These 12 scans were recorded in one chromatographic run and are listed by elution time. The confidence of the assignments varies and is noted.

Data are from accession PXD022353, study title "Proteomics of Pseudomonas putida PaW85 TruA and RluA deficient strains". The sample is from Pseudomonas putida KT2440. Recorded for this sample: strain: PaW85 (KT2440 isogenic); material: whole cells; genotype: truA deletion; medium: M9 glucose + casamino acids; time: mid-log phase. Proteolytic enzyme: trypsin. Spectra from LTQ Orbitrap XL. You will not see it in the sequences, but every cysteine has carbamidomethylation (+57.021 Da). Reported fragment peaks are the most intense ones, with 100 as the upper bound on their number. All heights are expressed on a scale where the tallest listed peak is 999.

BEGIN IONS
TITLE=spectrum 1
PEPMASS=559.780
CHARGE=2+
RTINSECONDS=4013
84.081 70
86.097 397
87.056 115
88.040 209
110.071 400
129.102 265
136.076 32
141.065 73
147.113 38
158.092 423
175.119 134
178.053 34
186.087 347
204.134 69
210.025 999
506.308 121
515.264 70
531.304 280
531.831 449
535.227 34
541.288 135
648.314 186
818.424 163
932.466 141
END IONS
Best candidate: NANGLLDSEGK isolated at M+1 (99%)
Cleavages seen: 5 of 10; From protein: Mce/MlaD domain-containing protein (PP_0140, Q88RI9); Neutral mass: 1117.545 Da (M+1 peak)
Fragment ions:
84.081 Imm-K-NH3
86.097 Imm-L/I
87.056 a1
88.040 Imm-D
129.102 y1-H2O
147.113 y1
158.092 a2
186.087 b2
204.134 y2
648.314 y6
818.424 y8
932.466 y9

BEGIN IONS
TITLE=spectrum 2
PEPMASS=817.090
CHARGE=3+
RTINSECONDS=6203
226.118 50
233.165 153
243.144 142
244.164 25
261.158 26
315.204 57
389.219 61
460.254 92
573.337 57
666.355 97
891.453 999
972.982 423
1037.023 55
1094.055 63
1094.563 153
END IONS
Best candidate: LFNKYPGIQRGDSHLTYGQPR isolated at M+2 (30%); or LFNKYPAINRGDSHLTYGQPR isolated at M+2 (30%); or other (40%)
More than one peptide fits the precursor and some of the fragments.
Neutral mass: 2448.248 Da (M+2 peak)
Fragment ions (first sequence):
226.118 internal-QP
233.165 a2
243.144 b4-H2O^2+
261.158 b2
389.219 internal-KYP
666.355 b5
891.453 y16^2+
972.982 y17^2+
1037.023 y18^2+
1094.055 y19^2+
1094.563 y19^2+ isotope

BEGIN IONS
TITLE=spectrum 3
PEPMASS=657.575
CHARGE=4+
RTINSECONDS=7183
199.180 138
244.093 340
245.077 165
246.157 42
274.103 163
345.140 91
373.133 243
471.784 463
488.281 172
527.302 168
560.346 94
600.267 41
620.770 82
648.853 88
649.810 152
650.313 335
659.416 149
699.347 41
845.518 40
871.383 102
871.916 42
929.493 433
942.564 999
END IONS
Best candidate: GDTASQRAALEEALRNDPNNAWAR isolated at M+1 (60%); or other (40%)
Neutral mass: 2626.271 Da (M+1 peak)
Fragment ions:
246.157 y2
274.103 b3
345.140 b4
699.347 y12^2+

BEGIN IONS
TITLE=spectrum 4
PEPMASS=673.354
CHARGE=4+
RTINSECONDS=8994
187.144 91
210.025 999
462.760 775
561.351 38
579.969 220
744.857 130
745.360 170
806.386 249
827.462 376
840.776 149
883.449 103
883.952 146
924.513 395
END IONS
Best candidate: RYLKPDYNPDKDFLPPDLAAAAAK isolated at M+1 (60%); or other (40%)
Neutral mass: 2689.387 Da (M+1 peak)
Fragment ions:
462.760 y10^2+
561.351 b4
744.857 b12-NH3^2+
745.360 b12-NH3^2+ isotope
827.462 y9
883.449 b14^2+
883.952 b14^2+ isotope
924.513 y10

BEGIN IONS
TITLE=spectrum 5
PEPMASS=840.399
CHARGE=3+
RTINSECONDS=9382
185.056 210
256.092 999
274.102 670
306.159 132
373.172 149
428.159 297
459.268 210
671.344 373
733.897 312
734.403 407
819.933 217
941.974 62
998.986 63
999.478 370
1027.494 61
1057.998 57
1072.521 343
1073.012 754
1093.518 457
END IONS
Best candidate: DSAVFDEDGN(deam)PDLTAGLKPDGIGGR isolated at M+2 (90%)
Cleavages seen: 8 of 24; From protein: LPS-assembly protein LptD (lptD, A0A140FVZ0); Neutral mass: 2518.175 Da (M+2 peak)
Fragment ions:
185.056 b2-H2O
256.092 b3-H2O
274.102 b3
373.172 b4
459.268 y5
671.344 y7
733.897 y15^2+
734.403 y15^2+ isotope
819.933 y17^2+
941.974 y19^2+
999.478 y20^2+
1073.012 y21^2+

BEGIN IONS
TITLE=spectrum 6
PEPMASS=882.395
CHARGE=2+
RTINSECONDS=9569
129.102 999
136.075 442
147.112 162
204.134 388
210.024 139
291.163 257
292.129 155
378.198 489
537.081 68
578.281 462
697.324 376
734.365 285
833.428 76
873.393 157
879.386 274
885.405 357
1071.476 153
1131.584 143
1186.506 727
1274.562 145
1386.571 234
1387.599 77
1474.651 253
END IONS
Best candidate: CRIGAN(-nh3)MVWDAESSGK (35%); or other (65%)
Neutral mass: 1762.775 Da
Fragment ions:
129.102 y1-H2O
147.112 y1
204.134 y2
291.163 y3
378.198 y4
578.281 y6
873.393 precursor-H2O^2+
879.386 y8
885.405 b8
1071.476 b9
1186.506 b10
1386.571 b12

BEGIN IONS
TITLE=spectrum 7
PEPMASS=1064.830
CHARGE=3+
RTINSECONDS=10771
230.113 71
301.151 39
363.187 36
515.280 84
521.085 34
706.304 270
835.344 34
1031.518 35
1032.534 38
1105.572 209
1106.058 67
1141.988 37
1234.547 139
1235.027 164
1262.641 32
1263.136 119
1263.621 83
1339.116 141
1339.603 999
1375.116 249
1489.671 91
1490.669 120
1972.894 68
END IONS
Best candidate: TITQAPIWCSSDLRDGN(deam)QSLIEPMDSEK (55%); or TITQAPIWCSSDLRDGNQ(deam)SLIEPMDSEK (25%); or other (20%)
The doubt is over which residue is modified.
Neutral mass: 3191.468 Da
Fragment ions (first sequence):
230.113 internal-TQ
301.151 internal-TQA
363.187 y3
515.280 b5
706.304 y6
835.344 y7
1234.547 y21^2+
1339.603 y23^2+
1375.116 y24^2+
1489.671 y26^2+

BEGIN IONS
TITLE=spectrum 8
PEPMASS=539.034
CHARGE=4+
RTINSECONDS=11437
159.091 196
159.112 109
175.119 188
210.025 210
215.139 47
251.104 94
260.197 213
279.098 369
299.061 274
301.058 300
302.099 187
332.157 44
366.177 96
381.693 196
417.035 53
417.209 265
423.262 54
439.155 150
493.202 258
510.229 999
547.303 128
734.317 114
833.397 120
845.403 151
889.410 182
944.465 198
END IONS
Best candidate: unknown
Neutral mass: 2152.107 Da

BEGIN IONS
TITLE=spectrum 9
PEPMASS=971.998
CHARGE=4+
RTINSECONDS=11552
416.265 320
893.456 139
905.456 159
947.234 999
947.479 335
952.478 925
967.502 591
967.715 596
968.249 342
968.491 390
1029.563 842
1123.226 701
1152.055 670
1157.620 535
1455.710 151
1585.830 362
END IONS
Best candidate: VPAHLHELLDASGLKSSDIDAFCIHQGSAAIVDAVAR isolated at M+1 (60%); or other (40%)
Neutral mass: 3883.963 Da (M+1 peak)
Fragment ions:
416.265 y4
893.456 y17^2+
952.478 b26^3+
967.502 precursor-NH3^4+
1029.563 y11
1152.055 y22^2+
1157.620 y12

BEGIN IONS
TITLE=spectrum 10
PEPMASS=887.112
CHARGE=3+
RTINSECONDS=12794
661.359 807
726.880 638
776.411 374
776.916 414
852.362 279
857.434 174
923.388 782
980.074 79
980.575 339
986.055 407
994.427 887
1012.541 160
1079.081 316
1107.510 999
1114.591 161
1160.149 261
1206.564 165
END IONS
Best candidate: TKLASHGLDLVDAMVIAADSTASDEK isolated at M+1 (60%); or other (40%)
Neutral mass: 2658.314 Da (M+1 peak)
Fragment ions:
661.359 b13^2+
726.880 b14^2+
776.411 b15^2+
776.916 b15^2+ isotope
852.362 y8
923.388 y9
994.427 y10
1107.510 y11
1206.564 y12

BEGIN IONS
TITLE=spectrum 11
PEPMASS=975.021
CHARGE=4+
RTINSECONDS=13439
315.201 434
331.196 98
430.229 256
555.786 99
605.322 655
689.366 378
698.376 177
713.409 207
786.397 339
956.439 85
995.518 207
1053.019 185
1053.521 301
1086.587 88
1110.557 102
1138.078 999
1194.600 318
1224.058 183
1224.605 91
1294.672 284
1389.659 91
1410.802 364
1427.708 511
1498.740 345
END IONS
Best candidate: MRLQEQPINVVSILGIDYSIKAPEGQEETLAQAVR isolated at M+1 (90%)
Cleavages seen: 11 of 34; From protein: Uncharacterized protein (PP_0319, Q88R15); Neutral mass: 3896.055 Da (M+1 peak)
Fragment ions:
555.786 b9^2+
605.322 b10^2+
689.366 b12-H2O^2+
698.376 b12^2+
786.397 b6
995.518 y18^2+
1053.019 y19^2+
1053.521 y19^2+ isotope
1110.557 b9
1138.078 y21^2+
1194.600 y22^2+
1294.672 y24^2+
1427.708 y13
1498.740 y14

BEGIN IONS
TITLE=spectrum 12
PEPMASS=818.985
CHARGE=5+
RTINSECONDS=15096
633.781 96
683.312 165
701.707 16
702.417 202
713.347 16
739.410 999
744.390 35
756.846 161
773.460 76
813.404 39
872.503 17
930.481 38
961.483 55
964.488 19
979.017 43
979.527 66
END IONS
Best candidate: DGHNIVDHNTYVFLGDGCMM(ox)EGISHEVASLAGTLGLNK isolated at M+3 (25%); or DGHNIVDHNTYVFLGDGCM(ox)MEGISHEVASLAGTLGLNK isolated at M+3 (25%); or EGHNVVDHNTYVFLGDGCM(ox)MEGISHEVASLAGTLGLNK isolated at M+3 (10%); or other (40%)
Neutral mass: 4089.889 Da (M+3 peak)
Fragment ions (first sequence):
633.781 b11^2+
683.312 b12^2+
702.417 y7
756.846 b13^2+
773.460 y8
813.404 b14^2+